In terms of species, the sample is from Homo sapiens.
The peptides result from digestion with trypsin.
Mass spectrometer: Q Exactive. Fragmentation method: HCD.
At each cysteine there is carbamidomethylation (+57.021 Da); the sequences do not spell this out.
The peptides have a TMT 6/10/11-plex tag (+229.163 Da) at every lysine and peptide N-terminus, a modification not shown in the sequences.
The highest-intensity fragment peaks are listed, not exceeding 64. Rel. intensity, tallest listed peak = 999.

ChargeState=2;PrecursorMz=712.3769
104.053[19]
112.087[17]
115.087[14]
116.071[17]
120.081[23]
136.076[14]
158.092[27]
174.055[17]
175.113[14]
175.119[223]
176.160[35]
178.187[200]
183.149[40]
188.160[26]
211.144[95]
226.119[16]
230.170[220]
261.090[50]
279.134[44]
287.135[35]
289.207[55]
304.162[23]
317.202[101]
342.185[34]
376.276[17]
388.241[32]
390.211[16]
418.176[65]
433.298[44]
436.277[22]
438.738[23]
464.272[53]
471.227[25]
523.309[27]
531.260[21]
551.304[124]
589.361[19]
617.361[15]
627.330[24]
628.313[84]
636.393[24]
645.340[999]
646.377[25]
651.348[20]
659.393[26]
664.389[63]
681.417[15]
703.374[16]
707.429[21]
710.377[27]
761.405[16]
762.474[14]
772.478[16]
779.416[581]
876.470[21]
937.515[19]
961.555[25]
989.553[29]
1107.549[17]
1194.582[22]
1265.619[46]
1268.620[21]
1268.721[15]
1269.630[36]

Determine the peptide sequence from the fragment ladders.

A neutral mass of 1422.739 Da follows from the precursor at m/z 712.3769 with charge 2+.

y ladder as read from the C-terminus, with water plus a proton (19.018) as the base:
y1 175.119: +156.101 = R
y2 304.162: +129.043 = E
y(n) 645.340: +341.178 = residues left unassigned
y(n) 1107.549: +462.209 = residues left unassigned
Gap from the last y ion to MH+: 316.20 = S with the terminal +229.16

From the N-terminus, the b series, with one proton (1.007) as its origin:
b1 317.202: +316.195 = S with the terminal +229.16
b2 464.272: +147.070 = F
b3 551.304: +87.032 = S
b4 664.389: +113.085 = L/I
b5 779.416: +115.027 = D
b6 876.470: +97.054 = P
b7 989.553: +113.083 = L/I
From the last b ion to the whole peptide (MH+ - H2O): 416.18 = residues left unassigned

b 989.553 plus y 304.162 differs from the neutral mass plus two protons by 131.04 = M

Sequence matched: SFSLDPLMER (theoretical mass 1422.738 Da). The ladders do not distinguish L from I.

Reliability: 0.99
Peaks accounted for: 104.053 imm(M); 112.087 imm(R-NH3); 120.081 imm(F); 158.092 y1-NH3; 175.119 y1; 183.149 PL-CO internal; 211.144 PL internal; 230.170 cleaved tag; 261.090 ME internal; 287.135 y2-NH3; 289.207 a1; 304.162 y2; 317.202 b1; 342.185 PLM internal; 418.176 y3-NH3; 436.277 a2; 464.272 b2; 471.227 PLME internal; 523.309 a3; 531.260 y4-NH3; 551.304 b3; 627.330 y5-H2O; 628.313 y5-NH3; 636.393 a4; 645.340 y5; 646.377 b4-H2O; 664.389 b4; 703.374 p-H2O^2; 761.405 b5-H2O; 779.416 b5; 876.470 b6; 961.555 a7; 989.553 b7; 1107.549 y9